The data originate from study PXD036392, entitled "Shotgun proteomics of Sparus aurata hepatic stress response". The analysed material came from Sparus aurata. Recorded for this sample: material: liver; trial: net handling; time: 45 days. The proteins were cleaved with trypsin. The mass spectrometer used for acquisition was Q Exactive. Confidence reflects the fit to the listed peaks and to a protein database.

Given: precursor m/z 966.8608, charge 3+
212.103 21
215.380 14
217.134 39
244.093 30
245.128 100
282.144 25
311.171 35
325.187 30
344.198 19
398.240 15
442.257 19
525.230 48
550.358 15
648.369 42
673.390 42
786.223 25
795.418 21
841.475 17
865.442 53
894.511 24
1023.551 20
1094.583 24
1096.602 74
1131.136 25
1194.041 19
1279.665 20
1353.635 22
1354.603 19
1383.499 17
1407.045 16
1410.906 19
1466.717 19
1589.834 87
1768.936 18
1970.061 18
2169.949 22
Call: [Gln->pyro-Glu]-QIGADGLNLLINNAAVNKPASPAPLSATGK
Estimated confidence: 0.60
Observed mass: 2897.561 Da
Peak annotations:
212.103 21 n/a
215.380 14 n/a
217.134 39 n/a
244.093 30 internal GAD
245.128 100 n/a
282.144 25 b3
311.171 35 n/a
325.187 30 n/a
344.198 19 n/a
398.240 15 internal GLNL
442.257 19 n/a
525.230 48 b6
550.358 15 n/a
648.369 42 n/a
673.390 42 y7
786.223 25 n/a
795.418 21 n/a
841.475 17 y9
865.442 53 b9
894.511 24 n/a
1023.551 20 n/a
1094.583 24 n/a
1096.602 74 y12
1131.136 25 y23++
1194.041 19 n/a
1279.665 20 n/a
1353.635 22 n/a
1354.603 19 n/a
1383.499 17 n/a
1407.045 16 n/a
1410.906 19 n/a
1466.717 19 n/a
1589.834 87 n/a
1768.936 18 n/a
1970.061 18 n/a
2169.949 22 n/a